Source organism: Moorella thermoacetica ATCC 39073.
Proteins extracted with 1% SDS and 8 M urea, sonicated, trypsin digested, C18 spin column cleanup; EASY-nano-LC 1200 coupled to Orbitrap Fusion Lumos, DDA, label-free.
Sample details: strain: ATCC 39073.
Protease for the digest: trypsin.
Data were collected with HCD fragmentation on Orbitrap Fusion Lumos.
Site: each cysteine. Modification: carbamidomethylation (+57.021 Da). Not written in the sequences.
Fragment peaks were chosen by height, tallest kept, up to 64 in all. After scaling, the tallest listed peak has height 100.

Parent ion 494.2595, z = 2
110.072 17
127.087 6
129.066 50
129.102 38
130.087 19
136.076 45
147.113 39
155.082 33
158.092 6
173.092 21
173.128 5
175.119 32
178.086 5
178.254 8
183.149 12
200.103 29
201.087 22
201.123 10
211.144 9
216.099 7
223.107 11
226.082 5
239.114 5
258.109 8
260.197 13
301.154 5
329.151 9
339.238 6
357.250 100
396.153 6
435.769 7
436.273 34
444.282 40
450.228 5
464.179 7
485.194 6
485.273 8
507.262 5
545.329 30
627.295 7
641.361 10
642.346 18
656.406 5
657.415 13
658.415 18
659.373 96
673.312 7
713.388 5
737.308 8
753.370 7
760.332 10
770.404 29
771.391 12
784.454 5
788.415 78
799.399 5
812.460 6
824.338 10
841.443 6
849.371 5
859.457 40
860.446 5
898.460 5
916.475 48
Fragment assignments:
y1	147.113
y2	260.197
y3	357.250
y4	444.282
y5	545.329
y6	659.373
y7	788.415
y8	859.457
y9	916.475
b2	129.066
b3	200.103
y1-H2O	129.102
y1-NH3	130.087
y3-H2O	339.238
y6-H2O	641.361
y6-NH3	642.346
y7-H2O	770.404
y7-NH3	771.391
y8-H2O	841.443
y9-H2O	898.460
y9-NH3²⁺	450.228
internal AE-CO	173.092
internal PL-CO	183.149
internal AE	201.087
internal PL	211.144
internal NT	216.099
internal GAE	258.109
Candidate: AGAENTSPLK
Posterior probability: 99%
PTMs: none; Elemental formula: C41H70N12O16; Calculated mass: 986.5033 Da; Explained intensity: 67%; Backbone bonds with an ion: 9 of 9; Stretches of unproven order: none